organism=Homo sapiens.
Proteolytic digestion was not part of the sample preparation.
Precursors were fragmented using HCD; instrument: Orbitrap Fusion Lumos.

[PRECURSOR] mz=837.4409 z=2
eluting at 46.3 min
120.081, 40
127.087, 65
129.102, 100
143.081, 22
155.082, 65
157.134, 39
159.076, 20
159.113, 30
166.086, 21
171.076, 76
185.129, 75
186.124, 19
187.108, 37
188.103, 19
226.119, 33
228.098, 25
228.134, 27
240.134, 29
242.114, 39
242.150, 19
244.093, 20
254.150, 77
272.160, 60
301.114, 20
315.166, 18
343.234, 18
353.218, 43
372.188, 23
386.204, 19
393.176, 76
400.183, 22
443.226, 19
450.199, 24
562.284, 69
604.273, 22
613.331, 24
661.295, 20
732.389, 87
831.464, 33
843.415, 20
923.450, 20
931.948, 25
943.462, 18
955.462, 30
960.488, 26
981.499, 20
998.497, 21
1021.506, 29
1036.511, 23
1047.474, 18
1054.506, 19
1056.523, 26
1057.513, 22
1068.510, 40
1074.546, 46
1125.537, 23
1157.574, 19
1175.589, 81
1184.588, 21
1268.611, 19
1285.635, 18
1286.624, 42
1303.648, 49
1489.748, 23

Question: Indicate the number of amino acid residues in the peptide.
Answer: Residue count: 16.

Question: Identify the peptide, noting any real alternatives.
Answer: IASVQTNEVGLKQADT
Chance of being right: 99%

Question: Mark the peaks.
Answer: y5 at 562.28, y7 at 732.39, y8 at 831.46, y10 at 1074.55, y11 at 1175.59, y12 at 1303.65, y14 at 1489.75, b2 at 185.13, b3 at 272.16, b8 at 843.42, y10-H2O at 1056.52, y10-NH3 at 1057.51, y11-H2O at 1157.57, y12-H2O at 1285.64, y12-NH3 at 1286.62, b3-H2O at 254.15, b4-H2O at 353.22, b10-H2O at 981.50, a2 at 157.13, internal-AS at 159.08, internal-SV-CO at 159.11, internal-SV at 187.11, internal-VQ at 228.13, internal-NE at 244.09, internal-SVQ at 315.17, internal-ASVQ at 386.20, internal-NEVG at 400.18, internal-VQTN at 443.23

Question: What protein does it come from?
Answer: Carbamoyl-phosphate synthase [ammonia], mitochondrial (CPS1, P31327), residues 466 to 481.